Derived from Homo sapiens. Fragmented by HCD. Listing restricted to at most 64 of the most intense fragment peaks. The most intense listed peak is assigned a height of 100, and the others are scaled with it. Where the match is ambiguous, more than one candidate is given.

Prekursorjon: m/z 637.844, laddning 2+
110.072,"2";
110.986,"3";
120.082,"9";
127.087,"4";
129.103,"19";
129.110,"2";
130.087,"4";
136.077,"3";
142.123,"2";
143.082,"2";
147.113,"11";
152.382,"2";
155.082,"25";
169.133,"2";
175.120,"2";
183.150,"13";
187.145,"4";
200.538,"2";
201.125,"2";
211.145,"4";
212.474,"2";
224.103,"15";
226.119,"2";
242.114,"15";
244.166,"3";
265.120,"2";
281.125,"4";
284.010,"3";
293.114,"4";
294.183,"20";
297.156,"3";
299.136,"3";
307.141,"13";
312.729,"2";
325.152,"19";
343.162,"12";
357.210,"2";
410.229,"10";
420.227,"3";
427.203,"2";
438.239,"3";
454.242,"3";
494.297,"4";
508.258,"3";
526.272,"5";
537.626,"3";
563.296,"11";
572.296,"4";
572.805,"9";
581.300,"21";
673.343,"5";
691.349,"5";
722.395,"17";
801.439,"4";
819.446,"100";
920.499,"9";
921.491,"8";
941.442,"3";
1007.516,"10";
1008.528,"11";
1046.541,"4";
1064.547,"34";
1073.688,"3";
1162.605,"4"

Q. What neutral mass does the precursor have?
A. (m/z − 1.00728) × 2 = 1273.673 Da.

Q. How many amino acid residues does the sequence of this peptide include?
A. Length: 12 residues.

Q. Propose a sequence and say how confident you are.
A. IPGSTPPMTVFK (confident, 99%)

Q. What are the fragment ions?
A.
| m/z | ion |
|---|---|
| 120.082 | Imm-F |
| 127.087 | int(PG-CO) |
| 129.103 | y1-H2O |
| 130.087 | y1-NH3 |
| 147.113 | y1 |
| 155.082 | int(PG) |
| 183.150 | a2 |
| 201.125 | int(TV) |
| 211.145 | b2 |
| 224.103 | int(PGS-H2O) |
| 242.114 | int(PGS) |
| 294.183 | y2 |
| 343.162 | int(PGST) |
| 410.229 | y7++ |
| 427.203 | int(TPPM) |
| 438.239 | b5-H2O |
| 494.297 | y4 |
| 526.272 | int(PPMTV) |
| 572.296 | y11-H2O++ |
| 581.300 | y11++ |
| 673.343 | int(PPMTVF) |
| 722.395 | y6 |
| 801.439 | y7-H2O |
| 819.446 | y7 |
| 920.499 | y8 |
| 1007.516 | y9 |
| 1008.528 | y9 isotope |
| 1046.541 | y10-H2O |
| 1064.547 | y10 |

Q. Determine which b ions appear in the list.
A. b2.

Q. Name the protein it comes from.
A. ELL-associated factor 1 (EAF1, Q96JC9), residues 65 to 76.

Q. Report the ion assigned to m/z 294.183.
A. Assignment for m/z 294.183: y2, i.e. the last 2 residues (FK), charge 1+.

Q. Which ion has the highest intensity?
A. The annotation at m/z 819.446 is y7, which stands for the last 7 residues (PPMTVFK), charge 1+.